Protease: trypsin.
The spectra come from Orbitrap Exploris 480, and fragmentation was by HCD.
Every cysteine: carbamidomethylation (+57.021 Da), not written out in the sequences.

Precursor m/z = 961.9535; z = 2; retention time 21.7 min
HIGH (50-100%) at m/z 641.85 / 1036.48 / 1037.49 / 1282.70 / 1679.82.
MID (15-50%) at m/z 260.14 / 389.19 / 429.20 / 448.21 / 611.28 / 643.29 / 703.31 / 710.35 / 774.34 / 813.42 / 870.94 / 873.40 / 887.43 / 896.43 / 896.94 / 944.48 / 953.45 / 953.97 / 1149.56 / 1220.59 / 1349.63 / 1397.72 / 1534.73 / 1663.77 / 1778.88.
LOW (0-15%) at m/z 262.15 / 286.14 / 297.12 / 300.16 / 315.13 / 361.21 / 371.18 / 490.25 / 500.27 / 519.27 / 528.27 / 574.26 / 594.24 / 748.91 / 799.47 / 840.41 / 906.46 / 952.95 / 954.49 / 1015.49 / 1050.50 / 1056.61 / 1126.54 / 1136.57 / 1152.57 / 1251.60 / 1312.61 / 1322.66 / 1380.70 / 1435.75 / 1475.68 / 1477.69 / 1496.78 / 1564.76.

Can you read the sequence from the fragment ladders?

The 2+ precursor at m/z 961.9535 corresponds to a neutral mass of 1921.892 Da.

y ladder from the C-terminus, baseline water + proton = 19.018:
y2 262.15: +243.13 = a gap, perhaps D + K, or R + S
y? 448.21: +186.06 = a gap, perhaps W, or A + D, or E + G
y? 611.28: +163.07 = Y
y? 710.35: +99.07 = V
y? 873.40: +163.05 = Y
y? 1036.48: +163.08 = Y
y? 1149.56: +113.08 = L/I
y? 1220.59: +71.03 = A
y? 1349.63: +129.04 = E
y? 1477.69: +128.06 = Q
y? 1534.73: +57.04 = G
y? 1663.77: +129.04 = E
Delta mass, final y ion to intact peptide (MH+): 259.13 = a gap, perhaps K + M

With a proton (1.007) as the starting point, the b ladder from the N-terminus reads:
b2 260.14: +259.13 = a gap, perhaps K + M
b3 389.19: +129.05 = E
b5 574.26: +185.07 = a gap, perhaps A + N, or G + Q
b6 703.31: +129.05 = E
b7 774.34: +71.03 = A
b8 887.43: +113.09 = L/I
b9 1050.50: +163.07 = Y
b11 1312.61: +262.11 = a gap, perhaps D + F
b12 1475.68: +163.07 = Y

Reading, N- to C-terminus: [259.13]EGQEALYYVY[186.06][243.13] (unresolved stretches are given as masses). Read L as L or I.

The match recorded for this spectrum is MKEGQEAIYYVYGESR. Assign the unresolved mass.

259.13 = MK (calculated 259.135)
186.06 = GE (calculated 186.064)
243.13 = SR (calculated 243.133)
Peptide mass: 1921.888 Da (calculated).

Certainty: 99%
Ions assigned: 1036.48: y8 | 1220.59: y10 | 1663.77: y14 | 873.40: y7 | 611.28: y5 | 1149.56: y9 | 1534.73: y13 | 389.19: b3 | 1349.63: y11 | 260.14: b2 | 887.43: b8 | 896.94: y15++ iso1 | 953.45: prec-NH3++ | 774.34: b7 | 710.35: y6 | 703.31: b6 | 448.21: y4 | 896.43: y15++ | 262.15: y2 | 574.26: b5 | 1312.61: b11 | 1477.69: y12 | 1050.50: b9 | 371.18: b3-H2O | 952.95: prec-H2O++ | 1475.68: b12 | 297.12: internal EGQ-H2O | 315.13: internal EGQ | 594.24: y5-NH3